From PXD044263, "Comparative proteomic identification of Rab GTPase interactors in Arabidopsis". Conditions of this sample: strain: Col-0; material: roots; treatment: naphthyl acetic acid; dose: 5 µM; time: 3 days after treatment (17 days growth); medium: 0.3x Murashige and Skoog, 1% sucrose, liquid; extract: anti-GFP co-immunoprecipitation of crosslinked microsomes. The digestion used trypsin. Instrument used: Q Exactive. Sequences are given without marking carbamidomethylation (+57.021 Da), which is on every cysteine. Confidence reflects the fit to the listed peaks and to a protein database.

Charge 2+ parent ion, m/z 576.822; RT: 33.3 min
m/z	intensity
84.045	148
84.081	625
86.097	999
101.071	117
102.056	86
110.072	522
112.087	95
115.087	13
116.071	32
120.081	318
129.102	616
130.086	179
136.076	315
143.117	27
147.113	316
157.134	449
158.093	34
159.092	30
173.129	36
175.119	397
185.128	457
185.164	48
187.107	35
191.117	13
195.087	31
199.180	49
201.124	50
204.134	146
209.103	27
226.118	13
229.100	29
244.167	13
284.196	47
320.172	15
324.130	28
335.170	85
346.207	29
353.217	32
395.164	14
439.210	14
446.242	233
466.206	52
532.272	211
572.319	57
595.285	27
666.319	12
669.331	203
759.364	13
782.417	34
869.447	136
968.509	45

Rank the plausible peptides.
ALVSIHGEAAGK (confidence 99%)

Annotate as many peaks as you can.
84.045 E-H2O immonium
84.081 K-NH3 immonium
86.097 L/I immonium
102.056 E immonium
110.072 H immonium
129.102 y1-H2O
130.086 y1-NH3
147.113 y1
157.134 a2
173.129 internal-SI-CO
185.128 b2
187.107 y2-NH3
195.087 internal-HG
201.124 internal-SI
204.134 y2
284.196 b3
324.130 internal-HGE
335.170 y7++
346.207 y4
353.217 b4-H2O
395.164 internal-HGEA
532.272 y6
669.331 y7
782.417 y8
869.447 y9
968.509 y10

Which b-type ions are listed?
b2 and b3.

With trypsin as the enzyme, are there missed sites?
None present.